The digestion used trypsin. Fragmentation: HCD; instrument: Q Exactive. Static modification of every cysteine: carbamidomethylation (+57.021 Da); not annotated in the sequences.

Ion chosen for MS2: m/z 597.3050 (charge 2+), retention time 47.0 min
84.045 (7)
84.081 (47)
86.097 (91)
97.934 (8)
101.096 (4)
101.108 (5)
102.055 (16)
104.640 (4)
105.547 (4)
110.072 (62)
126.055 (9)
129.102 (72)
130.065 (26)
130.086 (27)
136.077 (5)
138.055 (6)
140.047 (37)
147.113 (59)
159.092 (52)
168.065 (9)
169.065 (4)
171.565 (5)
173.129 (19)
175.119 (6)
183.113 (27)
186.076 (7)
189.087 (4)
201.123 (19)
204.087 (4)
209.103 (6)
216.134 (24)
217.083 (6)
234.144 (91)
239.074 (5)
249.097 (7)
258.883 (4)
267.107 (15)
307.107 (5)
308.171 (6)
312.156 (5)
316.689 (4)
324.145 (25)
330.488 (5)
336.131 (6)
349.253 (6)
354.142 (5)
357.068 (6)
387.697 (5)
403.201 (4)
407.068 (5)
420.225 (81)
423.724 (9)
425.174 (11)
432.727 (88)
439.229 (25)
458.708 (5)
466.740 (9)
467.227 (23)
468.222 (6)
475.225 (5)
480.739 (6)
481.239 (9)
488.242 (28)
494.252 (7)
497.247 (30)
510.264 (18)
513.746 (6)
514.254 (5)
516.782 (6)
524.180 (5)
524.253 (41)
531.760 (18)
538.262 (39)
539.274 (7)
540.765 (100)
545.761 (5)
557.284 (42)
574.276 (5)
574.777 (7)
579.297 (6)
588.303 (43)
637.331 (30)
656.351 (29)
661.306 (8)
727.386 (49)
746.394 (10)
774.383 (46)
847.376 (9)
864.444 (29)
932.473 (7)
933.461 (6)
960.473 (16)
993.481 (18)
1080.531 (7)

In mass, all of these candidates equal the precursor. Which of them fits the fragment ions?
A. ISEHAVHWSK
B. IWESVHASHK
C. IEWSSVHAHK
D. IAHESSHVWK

Answer: A
b and y ions matched to peaks: 21 for A, 5 for B, 4 for C and 6 for D.

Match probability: 0.99
Explained peaks: 540.765: y9++ | 234.144: y2+ | 86.097: immonium L/I | 432.727: y7++ | 420.225: y3+ | 129.102: y1-H2O+ | 110.072: immonium H | 147.113: y1+ | 159.092: immonium W | 727.386: y6+ | 84.081: immonium K-NH3 | 774.383: b7+ | 588.303: precursor-H2O++ | 557.284: y4+ | 524.253: b9++ | 538.262: b5+ | 497.247: y8++ | 637.331: b6+ | 656.351: y5+ | 864.444: y7+ | 488.242: y8-H2O++ | 183.113: b2-H2O+ | 130.086: y1-NH3+ | 324.145: int. HW | 439.229: a4+ | 216.134: y2-H2O+ | 467.227: b4+ | 201.123: b2+ | 173.129: a2+ | 531.760: y9-H2O++ | 510.264: a5+ | 993.481: y8+ | 960.473: b8+ | 102.055: immonium E | 267.107: int. EH | 746.394: a7+ | 423.724: y7-H2O++ | 249.097: int. EH-H2O | 932.473: a8+ | 539.274: y4-H2O+ | 84.045: immonium E-H2O | 1080.531: y9+ | 494.252: int. AVHW | 308.171: int. HAV | 209.103: int. HA | 480.739: b8++ | 336.131: int. SEH-H2O | 217.083: int. SE | 387.697: b7++ | 354.142: int. SEH | 101.108: immonium K | 312.156: b3-H2O+ | 403.201: y3-NH3+ | 189.087: int. SE-CO